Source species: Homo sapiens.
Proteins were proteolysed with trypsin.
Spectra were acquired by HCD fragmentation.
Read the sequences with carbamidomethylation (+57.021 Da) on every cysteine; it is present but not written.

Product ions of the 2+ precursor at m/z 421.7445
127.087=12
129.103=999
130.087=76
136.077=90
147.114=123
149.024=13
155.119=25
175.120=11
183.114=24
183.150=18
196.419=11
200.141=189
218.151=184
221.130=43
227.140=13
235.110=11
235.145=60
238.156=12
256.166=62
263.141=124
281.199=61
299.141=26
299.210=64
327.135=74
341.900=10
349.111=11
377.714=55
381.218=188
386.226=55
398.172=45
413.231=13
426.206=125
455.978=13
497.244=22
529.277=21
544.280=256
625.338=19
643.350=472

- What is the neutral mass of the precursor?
  With 1.00728 as the proton mass, (m/z − 1.00728) × 2 = 841.474 Da.

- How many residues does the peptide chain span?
  Number of residues: 7.

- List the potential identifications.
  AKVYYAK
Certainty: 99%

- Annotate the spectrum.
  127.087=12 unknown
129.103=999 y1-H2O
130.087=76 y1-NH3
136.077=90 immonium Y
147.114=123 y1
149.024=13 unknown
155.119=25 unknown
175.120=11 unknown
183.114=24 b2-NH3
183.150=18 unknown
196.419=11 unknown
200.141=189 b2
218.151=184 y2
221.130=43 unknown
227.140=13 unknown
235.110=11 internal YA
235.145=60 internal VY-CO
238.156=12 unknown
256.166=62 unknown
263.141=124 internal VY
281.199=61 b3-H2O
299.141=26 internal YY-CO
299.210=64 b3
327.135=74 internal YY
341.900=10 unknown
349.111=11 unknown
377.714=55 y6-NH3^2
381.218=188 y3
386.226=55 y6^2
398.172=45 internal YYA
413.231=13 prec-NH3^2
426.206=125 internal VYY
455.978=13 unknown
497.244=22 internal VYYA
529.277=21 unknown
544.280=256 y4
625.338=19 b5
643.350=472 y5

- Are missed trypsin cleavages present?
  1, namely after K2.

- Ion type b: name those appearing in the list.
  b2, b3 and b5.

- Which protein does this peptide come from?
  Uracil phosphoribosyltransferase homolog (UPRT, Q96BW1), residues 218 to 224.